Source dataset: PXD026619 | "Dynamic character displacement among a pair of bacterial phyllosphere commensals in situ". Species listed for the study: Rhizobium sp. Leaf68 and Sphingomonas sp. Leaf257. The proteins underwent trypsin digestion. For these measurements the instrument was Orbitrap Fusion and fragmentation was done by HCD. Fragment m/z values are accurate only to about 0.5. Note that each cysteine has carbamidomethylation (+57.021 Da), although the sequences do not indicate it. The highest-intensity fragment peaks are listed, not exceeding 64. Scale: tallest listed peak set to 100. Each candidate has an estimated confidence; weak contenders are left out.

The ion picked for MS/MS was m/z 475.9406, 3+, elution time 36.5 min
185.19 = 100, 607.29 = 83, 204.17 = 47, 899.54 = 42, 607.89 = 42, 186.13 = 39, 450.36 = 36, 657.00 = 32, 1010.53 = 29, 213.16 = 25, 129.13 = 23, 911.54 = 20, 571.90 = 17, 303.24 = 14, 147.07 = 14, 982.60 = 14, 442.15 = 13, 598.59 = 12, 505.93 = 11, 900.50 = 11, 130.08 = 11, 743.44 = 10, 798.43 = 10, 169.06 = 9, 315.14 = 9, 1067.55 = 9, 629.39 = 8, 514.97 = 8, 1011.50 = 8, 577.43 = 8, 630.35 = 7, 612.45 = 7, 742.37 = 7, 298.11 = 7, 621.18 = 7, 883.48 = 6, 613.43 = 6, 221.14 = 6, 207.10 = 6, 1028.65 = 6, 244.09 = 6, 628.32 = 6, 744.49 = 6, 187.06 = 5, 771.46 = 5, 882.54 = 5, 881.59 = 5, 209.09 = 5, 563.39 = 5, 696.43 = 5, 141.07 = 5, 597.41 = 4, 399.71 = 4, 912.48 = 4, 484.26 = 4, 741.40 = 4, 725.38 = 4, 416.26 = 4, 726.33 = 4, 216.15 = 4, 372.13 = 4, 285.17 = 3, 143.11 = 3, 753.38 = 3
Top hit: LVANEPTRELVGK
Match probability: 0.98
Alternative assignments: none close
Chemical formula: C62H108N18O20
Calculated mass: 1424.7987 Da
Mass error: +0.9 ppm
Intensity explained: 59%
Backbone bonds with an ion: 10 of 12
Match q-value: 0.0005
Residues the ladder does not order: P6-T7, R8-E9
Fragment matches:
185.19 = 100 [a2], 607.29 = 83 [y11(2+)], 204.17 = 47 [y2], 899.54 = 42 [y8], 607.89 = 42 [unassigned], 186.13 = 39 [unassigned], 450.36 = 36 [y8(2+)], 657.00 = 32 [y12(2+)], 1010.53 = 29 [b9], 213.16 = 25 [b2], 129.13 = 23 [y1-H2O], 911.54 = 20 [unassigned], 571.90 = 17 [y10(2+)], 303.24 = 14 [y3], 147.07 = 14 [y1], 982.60 = 14 [unassigned], 442.15 = 13 [unassigned], 598.59 = 12 [unassigned], 505.93 = 11 [b9(2+) or y9-H2O(2+)], 900.50 = 11 [y8 iso1], 130.08 = 11 [unassigned], 743.44 = 10 [unassigned], 798.43 = 10 [unassigned], 169.06 = 9 [unassigned], 315.14 = 9 [unassigned], 1067.55 = 9 [unassigned], 629.39 = 8 [unassigned], 514.97 = 8 [y9(2+)], 1011.50 = 8 [b9 iso1], 577.43 = 8 [unassigned], 630.35 = 7 [unassigned], 612.45 = 7 [unassigned], 742.37 = 7 [unassigned], 298.11 = 7 [unassigned], 621.18 = 7 [unassigned], 883.48 = 6 [unassigned], 613.43 = 6 [unassigned], 221.14 = 6 [unassigned], 207.10 = 6 [unassigned], 1028.65 = 6 [y9], 244.09 = 6 [unassigned], 628.32 = 6 [unassigned], 744.49 = 6 [unassigned], 187.06 = 5 [unassigned], 771.46 = 5 [unassigned], 882.54 = 5 [y8-NH3], 881.59 = 5 [unassigned], 209.09 = 5 [unassigned], 563.39 = 5 [unassigned], 696.43 = 5 [unassigned], 141.07 = 5 [unassigned], 597.41 = 4 [unassigned], 399.71 = 4 [unassigned], 912.48 = 4 [unassigned], 484.26 = 4 [unassigned], 741.40 = 4 [unassigned], 725.38 = 4 [b7], 416.26 = 4 [y4], 726.33 = 4 [unassigned], 216.15 = 4 [unassigned], 372.13 = 4 [unassigned], 285.17 = 3 [y3-H2O], 143.11 = 3 [unassigned], 753.38 = 3 [unassigned]